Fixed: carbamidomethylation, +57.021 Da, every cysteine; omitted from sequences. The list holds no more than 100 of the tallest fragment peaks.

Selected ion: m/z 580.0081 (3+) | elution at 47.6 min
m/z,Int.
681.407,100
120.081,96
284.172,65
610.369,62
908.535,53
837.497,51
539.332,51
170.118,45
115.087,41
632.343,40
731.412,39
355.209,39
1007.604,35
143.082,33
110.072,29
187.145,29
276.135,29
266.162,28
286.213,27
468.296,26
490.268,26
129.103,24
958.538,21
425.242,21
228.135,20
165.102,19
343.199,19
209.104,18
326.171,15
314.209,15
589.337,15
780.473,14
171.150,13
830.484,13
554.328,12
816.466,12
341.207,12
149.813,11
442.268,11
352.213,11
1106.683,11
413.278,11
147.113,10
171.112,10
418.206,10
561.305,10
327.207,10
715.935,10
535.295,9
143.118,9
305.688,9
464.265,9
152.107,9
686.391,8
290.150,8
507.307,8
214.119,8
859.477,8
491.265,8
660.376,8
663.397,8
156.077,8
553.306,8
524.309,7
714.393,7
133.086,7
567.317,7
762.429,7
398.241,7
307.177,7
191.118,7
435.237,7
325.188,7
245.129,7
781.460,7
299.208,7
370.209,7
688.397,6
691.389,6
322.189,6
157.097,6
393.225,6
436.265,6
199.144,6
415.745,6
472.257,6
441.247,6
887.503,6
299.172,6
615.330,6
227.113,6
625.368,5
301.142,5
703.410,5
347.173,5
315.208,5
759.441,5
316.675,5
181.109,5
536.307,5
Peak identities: y(1) (147.113); y(2) (284.172); y(3) (355.209); y(4) (468.296); y(5) (539.332); y(6) (610.369); y(6)++ (305.688); y(7) (681.407); y(7)++ (341.207); y(8) (780.473); y(9) (837.497); y(10) (908.535); y(11) (1007.604); b(2) (143.082); b(3) (290.150); b(4) (418.206); b(5) (632.343); b(5)++ (316.675); b(6) (731.412); b(7) (830.484); b(7)++ (415.745); b(9) (958.538); y(1)-H2O (129.103); y(2)-H2O (266.162); a(2) (115.087); internal VA-CO (143.118); internal GV (157.097); internal VA (171.112); internal VV-CO (171.150); internal AH-CO (181.109); internal VV (199.144); internal AH (209.104); internal AAA (214.119); internal VAG (228.135); internal FQ (276.135); internal K(hib)V-CO (286.213); internal AGVA (299.172); internal K(hib)V (314.209); internal LAH (322.189); internal QK(hib) (343.199); internal AFQ (347.173); internal ALAH (393.225); internal K(hib)VV (413.278); internal QK(hib)V (442.268); internal FQK(hib) (490.268); internal AFQK(hib) (561.305); internal FQK(hib)V (589.337); imm H (110.072); imm F (120.081)
Best hit: AAFQK(hib)VVAGVAAALAHK
Certainty: good
Modifications: hydroxyisobutyrylation on K5 | Chemical formula: C80H132N22O21 | Calculated mass: 1736.9937 Da | Matched intensity: 72% | Bonds covered: 15 of 16 | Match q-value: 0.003 | Order taken from the database: none

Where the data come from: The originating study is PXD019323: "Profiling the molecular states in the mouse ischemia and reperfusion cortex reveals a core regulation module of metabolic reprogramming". Species of origin: Mus musculus. Digestion was done with trypsin. Fragmentation was carried out by HCD, with Q Exactive Plus as the instrument.